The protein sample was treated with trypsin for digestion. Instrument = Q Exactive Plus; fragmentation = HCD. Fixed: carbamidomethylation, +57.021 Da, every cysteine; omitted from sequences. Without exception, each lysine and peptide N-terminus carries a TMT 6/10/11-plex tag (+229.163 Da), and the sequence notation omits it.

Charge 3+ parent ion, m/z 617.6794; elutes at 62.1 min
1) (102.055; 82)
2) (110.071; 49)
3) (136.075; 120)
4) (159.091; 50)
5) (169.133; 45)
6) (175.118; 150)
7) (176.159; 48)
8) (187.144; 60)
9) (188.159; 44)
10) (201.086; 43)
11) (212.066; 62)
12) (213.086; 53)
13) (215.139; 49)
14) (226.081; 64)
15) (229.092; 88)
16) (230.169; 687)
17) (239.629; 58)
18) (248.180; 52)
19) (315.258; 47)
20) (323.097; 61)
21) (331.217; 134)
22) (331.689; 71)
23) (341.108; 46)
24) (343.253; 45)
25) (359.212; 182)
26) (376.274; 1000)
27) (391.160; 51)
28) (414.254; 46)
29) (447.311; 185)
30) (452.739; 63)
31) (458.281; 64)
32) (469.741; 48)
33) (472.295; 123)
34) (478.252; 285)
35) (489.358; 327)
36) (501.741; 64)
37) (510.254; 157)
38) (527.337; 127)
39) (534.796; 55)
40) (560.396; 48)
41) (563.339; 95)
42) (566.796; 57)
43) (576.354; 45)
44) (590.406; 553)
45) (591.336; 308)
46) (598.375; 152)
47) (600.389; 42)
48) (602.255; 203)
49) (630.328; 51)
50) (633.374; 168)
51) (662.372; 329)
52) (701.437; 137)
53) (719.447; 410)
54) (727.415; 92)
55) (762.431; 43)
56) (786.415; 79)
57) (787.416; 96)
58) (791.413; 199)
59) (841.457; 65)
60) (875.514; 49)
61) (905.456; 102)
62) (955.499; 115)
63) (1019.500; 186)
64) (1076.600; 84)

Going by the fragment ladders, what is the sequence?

A neutral mass of 1850.016 Da follows from the precursor at m/z 617.6794 with charge 3+.

y ladder from the C-terminus, baseline water + proton = 19.018:
y1 376.274: +357.256 = K(+229.16)
y2 489.358: +113.084 = L/I
y3 590.406: +101.048 = T
y4 719.447: +129.041 = E
Delta (MH+ - last y): 1131.58 = unidentified residues

b ions, from the N-terminus, starting at a proton (1.007):
b1 331.217: +330.210 = T with the terminal +229.16
b2 478.252: +147.035 = M(+15.99)
b3 591.336: +113.084 = L/I
b4 662.372: +71.036 = A
b5 791.413: +129.041 = E
b6 905.456: +114.043 = N
b7 1019.500: +114.044 = N

b 1019.500 plus y 719.447 differs from the neutral mass plus two protons by 113.08 = L/I

The matched peptide is TM(ox)LAENNLETLK, calculated mass 1850.022 Da. The steps do not tell L from I, so the letters chosen there are not shown by the ladders.

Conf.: confident, 99%
Peak assignments:
  376.274 y1
  489.358 y2
  590.406 y3
  719.447 y4
  331.217 b1
  478.252 b2
  591.336 b3
  662.372 b4
  791.413 b5
  905.456 b6
  1019.500 b7
  701.437 y4-H2O
  414.254 b2-CH4SO
  527.337 b3-CH4SO
  598.375 b4-CH4SO
  727.415 b5-CH4SO
  841.457 b6-CH4SO
  955.499 b7-CH4SO
  563.339 a3
  187.144 internal-TL-CO
  201.086 internal-AE
  215.139 internal-TL
  229.092 internal-NN
  102.055 immonium E
  230.169 cleaved tag